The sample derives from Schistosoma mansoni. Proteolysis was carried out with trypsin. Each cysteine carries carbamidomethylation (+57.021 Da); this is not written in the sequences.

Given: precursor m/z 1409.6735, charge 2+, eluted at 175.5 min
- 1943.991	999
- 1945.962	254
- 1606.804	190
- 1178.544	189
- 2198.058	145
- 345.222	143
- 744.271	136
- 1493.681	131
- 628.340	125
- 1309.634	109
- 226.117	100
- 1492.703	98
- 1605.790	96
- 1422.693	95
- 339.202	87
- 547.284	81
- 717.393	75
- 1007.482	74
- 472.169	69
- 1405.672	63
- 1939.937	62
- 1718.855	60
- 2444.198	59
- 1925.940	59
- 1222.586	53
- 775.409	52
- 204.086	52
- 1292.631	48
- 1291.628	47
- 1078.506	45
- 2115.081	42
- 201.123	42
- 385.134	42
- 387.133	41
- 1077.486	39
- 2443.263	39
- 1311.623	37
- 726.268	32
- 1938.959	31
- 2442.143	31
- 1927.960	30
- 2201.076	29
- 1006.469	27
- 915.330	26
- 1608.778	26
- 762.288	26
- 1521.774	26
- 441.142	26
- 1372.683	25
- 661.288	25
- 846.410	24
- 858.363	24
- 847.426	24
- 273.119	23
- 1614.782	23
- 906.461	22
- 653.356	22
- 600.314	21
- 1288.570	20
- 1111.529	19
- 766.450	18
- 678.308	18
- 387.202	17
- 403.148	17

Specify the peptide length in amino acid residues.
The peptide is 27 residues long.

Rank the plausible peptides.
EGTDSSQGIPQIISNITACEAVSDAVR (almost certain)

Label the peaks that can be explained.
{"y3": 345.222, "y5": 547.284, "y7": 717.393, "y9": 1006.469, "y10": 1077.486, "y11": 1178.544, "y12": 1291.628, "y13": 1405.672, "y14": 1492.703, "y15": 1605.790, "y16": 1718.855, "y18": 1943.991, "b4": 403.148, "b8": 762.288, "y6-H2O": 628.340, "y18-H2O": 1925.940, "b4-H2O": 385.134, "b5-H2O": 472.169, "b8-H2O": 744.271, "b9-NH3": 858.363, "b13-NH3": 1309.634, "int(IS)": 201.123, "int(PQ)": 226.117, "int(SQG)": 273.119, "int(IPQ)": 339.202, "int(PQIISN)": 653.356, "y12 iso1": 1292.631}